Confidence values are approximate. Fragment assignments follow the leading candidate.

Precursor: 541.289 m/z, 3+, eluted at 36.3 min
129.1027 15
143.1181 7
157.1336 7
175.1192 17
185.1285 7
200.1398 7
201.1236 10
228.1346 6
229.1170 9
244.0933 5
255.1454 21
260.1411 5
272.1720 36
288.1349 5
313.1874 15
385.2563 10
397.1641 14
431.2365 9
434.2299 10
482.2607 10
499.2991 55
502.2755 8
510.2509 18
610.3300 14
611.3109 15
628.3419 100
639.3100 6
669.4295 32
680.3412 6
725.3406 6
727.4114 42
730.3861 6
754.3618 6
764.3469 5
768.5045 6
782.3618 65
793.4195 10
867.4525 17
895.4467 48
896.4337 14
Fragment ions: 175.12: y1; 272.17: y2; 385.26: y3; 499.30: y4; 628.34: y5; 727.41: y6; 397.16: b4; 510.25: b5; 725.34: b8; 782.36: b9; 895.45: b10; 255.15: y2-NH3; 610.33: y5-H2O; 611.31: y5-NH3; 764.35: b9-H2O; 867.45: a10; 200.14: int NI-CO; 201.12: int VE-CO; 228.13: int NI; 229.12: int VE; 244.09: int EN
Candidate sequences:
  GMAHITGGGLVENIPR, 0.99
Modified residues: none
Intensity explained: 74%
Backbone bonds with an ion: 10 of 15
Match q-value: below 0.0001
Observed mass: 1620.845 Da
Residues the ladder does not order: G1-H4, T6-G8

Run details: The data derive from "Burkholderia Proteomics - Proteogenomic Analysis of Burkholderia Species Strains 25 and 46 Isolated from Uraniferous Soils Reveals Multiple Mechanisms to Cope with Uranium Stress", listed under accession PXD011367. The sample is from Burkholderia sp. H5.7(2011). Sample details: strain: SRS-46; genome: SAMN08567954; material: cells; treatment: untreated (no uranium); dose: 0 µM uranium; time: 1 day; medium: 4 M medium with 0.04% yeast extract. The proteins were cleaved with trypsin. Instrument used: Q Exactive.